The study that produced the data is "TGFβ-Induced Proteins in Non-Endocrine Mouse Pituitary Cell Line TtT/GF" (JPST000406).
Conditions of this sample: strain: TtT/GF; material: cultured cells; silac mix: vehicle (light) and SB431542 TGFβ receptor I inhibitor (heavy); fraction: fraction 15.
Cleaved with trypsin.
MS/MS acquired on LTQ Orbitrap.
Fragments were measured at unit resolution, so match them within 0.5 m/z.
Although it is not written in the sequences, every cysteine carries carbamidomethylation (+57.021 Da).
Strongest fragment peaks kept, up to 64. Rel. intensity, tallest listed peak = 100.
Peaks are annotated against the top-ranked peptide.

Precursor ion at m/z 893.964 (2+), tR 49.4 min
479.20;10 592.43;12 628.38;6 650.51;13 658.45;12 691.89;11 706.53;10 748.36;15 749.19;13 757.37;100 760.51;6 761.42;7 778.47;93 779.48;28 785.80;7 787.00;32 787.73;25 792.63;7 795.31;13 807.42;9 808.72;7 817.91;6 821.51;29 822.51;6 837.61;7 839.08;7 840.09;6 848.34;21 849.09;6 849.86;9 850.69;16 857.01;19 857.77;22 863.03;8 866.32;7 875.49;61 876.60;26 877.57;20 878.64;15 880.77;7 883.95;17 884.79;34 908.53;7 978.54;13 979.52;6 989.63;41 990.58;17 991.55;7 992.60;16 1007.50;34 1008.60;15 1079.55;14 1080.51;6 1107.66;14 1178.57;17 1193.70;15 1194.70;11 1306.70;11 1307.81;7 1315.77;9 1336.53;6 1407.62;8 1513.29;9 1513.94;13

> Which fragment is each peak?
792.63,y7
992.60,y9
1107.66,y10
1178.57,y11
1315.77,y12
658.45,y12^2+
1513.94,y14
757.37,y14^2+
837.61,y15^2+
795.31,b7
1336.53,b12
1407.62,b13
761.42,b14^2+
817.91,b15^2+
884.79,precursor-H2O^2+

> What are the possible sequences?
LCPTHADSLNNLANIK[Label:13C(6)]
Probability: 0.99
Alternative assignments: -